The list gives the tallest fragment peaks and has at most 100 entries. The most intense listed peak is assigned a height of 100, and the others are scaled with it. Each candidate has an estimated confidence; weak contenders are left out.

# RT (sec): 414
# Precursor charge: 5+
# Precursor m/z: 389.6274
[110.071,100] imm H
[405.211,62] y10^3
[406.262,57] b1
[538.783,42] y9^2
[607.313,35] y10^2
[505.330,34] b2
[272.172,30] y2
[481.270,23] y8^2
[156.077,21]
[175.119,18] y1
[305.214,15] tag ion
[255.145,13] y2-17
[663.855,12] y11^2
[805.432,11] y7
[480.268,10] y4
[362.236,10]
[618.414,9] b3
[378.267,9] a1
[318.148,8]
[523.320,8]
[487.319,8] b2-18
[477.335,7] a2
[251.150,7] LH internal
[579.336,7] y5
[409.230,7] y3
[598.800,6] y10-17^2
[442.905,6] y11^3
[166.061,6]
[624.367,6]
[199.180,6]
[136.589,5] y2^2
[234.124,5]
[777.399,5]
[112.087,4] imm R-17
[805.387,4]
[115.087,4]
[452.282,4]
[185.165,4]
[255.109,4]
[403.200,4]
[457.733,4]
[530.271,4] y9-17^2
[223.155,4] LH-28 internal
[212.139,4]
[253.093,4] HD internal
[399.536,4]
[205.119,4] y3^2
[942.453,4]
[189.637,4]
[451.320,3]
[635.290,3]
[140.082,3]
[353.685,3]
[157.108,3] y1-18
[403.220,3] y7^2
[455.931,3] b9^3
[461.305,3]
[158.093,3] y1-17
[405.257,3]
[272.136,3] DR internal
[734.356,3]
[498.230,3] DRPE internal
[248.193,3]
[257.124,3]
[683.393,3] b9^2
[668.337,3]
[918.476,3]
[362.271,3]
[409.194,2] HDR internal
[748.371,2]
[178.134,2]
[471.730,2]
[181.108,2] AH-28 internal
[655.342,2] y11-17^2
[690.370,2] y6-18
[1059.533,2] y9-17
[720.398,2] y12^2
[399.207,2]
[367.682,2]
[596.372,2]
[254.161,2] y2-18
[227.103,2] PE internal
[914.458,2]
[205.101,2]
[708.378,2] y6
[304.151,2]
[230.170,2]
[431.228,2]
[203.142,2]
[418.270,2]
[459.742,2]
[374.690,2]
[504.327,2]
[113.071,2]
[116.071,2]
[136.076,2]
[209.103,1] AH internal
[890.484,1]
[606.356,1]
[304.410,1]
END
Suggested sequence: (+304.21)-TVILHDRPEVAHPR
Certainty: confident, 99%
Other possibilities: nothing close
Modifications: a TMTpro tag on the N-terminus | Elemental formula: C80[13C]7H143N25[15N]2O23 | Matched intensity: 76% | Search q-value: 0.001 | From protein: SAFB-like transcription modulator (Sltm, Q8CH25) | Precursor neutral mass: 1943.101 Da | Stretches of unproven order: none

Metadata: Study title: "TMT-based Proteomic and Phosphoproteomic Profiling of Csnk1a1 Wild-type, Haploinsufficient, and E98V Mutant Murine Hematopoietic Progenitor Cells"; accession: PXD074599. This sample is of Mus musculus origin. SDS lysis, PAC/SP3 Lys-C/trypsin digestion, TMTpro 16-plex labelling and pooling, Ti-IMAC phosphoenrichment, high-pH fractionation (46 proteome or 12 phospho fractions), Evosep One 60 SPD, Orbitrap Exploris 480 positive Top10 DDA with HCD. Experimental condition: material: hematopoietic progenitor cells; extract: total proteome; mixed genotypes: Csnk1a1 wild type, heterozygous floxed, haploinsufficient, E98V mutant; fraction: 28. Protease: trypsin. Fragmentation: HCD; instrument: Orbitrap Exploris 480.